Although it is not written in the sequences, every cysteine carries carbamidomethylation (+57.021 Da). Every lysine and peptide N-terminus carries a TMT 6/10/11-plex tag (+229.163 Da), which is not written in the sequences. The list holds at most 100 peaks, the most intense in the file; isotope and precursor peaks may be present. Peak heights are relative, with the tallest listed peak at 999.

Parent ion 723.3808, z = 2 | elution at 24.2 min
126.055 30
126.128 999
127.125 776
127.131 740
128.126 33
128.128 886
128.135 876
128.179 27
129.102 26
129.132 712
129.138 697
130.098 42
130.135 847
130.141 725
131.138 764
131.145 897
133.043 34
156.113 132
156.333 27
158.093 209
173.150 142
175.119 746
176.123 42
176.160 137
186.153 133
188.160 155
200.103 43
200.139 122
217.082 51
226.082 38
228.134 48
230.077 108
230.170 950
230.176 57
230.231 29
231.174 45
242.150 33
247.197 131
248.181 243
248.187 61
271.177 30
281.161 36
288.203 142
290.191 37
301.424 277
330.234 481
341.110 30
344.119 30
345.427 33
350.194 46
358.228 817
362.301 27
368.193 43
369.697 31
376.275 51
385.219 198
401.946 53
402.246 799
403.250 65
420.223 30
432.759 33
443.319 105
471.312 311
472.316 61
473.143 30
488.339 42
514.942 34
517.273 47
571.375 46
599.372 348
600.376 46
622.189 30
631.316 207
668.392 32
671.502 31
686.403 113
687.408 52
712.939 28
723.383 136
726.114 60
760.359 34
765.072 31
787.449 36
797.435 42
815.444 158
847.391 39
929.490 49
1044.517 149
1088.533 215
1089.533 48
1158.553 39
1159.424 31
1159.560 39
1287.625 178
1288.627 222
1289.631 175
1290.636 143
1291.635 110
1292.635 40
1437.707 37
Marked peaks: 175.119 (y(1) +R) | 288.203 (y(2) +L) | 402.246 (y(3) +N) | 517.273 (y(4) +D) | 631.316 (y(5) +N) | 760.359 (y(6) +E) | 847.391 (y(7) +S) | 1088.533 (y(9) +LQ) | 358.228 (b(1) +Q) | 471.312 (b(2) +L) | 599.372 (b(3) +Q) | 686.403 (b(4) +S) | 815.444 (b(5) +E) | 929.490 (b(6) +N) | 1044.517 (b(7) +D) | 1158.553 (b(8) +N) | 158.093 (y(1)-NH3) | 271.177 (y(2)-NH3) | 385.219 (y(3)-NH3) | 668.392 (b(4)-H2O) | 797.435 (b(5)-H2O) | 330.234 (a(1)) | 443.319 (a(2)) | 571.375 (a(3)) | 787.449 (a(5)) | 723.383 (precursor²⁺) | 200.139 (internal NL-CO) | 217.082 (internal SE) | 228.134 (internal NL) | 230.077 (internal ND) | 242.150 (internal LQ) | 344.119 (internal NDN) | 230.170 (whole tag) | 126.128 (reporter ion) | 127.125 (reporter ion) | 127.131 (reporter ion) | 128.126 (reporter ion) | 128.128 (reporter ion) | 128.135 (reporter ion) | 129.132 (reporter ion) | 129.138 (reporter ion) | 130.135 (reporter ion) | 130.141 (reporter ion) | 131.138 (reporter ion) | 131.145 (reporter ion) | 176.123 (y(1)+i) | 231.174 (whole tag+i) | 403.250 (y(3)+i) | 472.316 (b(2)+i) | 600.376 (b(3)+i) | 687.408 (b(4)+i) | 1089.533 (y(9)+i) | 1159.560 (b(8)+i)
Candidate: QLQSENDNLR
Assignment confidence: 99%
Elemental formula: C56[13C]4H101N18[15N]O22
Calculated mass: 1444.7473 Da
Explained intensity: 83%
Bond coverage: 9 of 9
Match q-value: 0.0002
Protein: Centrosomal protein of 85 kDa-like (Cep85l, A0A1W2P884)
Observed mass: 1444.747 Da

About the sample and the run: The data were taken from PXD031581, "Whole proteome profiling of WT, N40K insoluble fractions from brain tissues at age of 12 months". Sampled organism(s): Mus musculus. Digestion: trypsin. MS instrument: Q Exactive HF | fragmentation: HCD.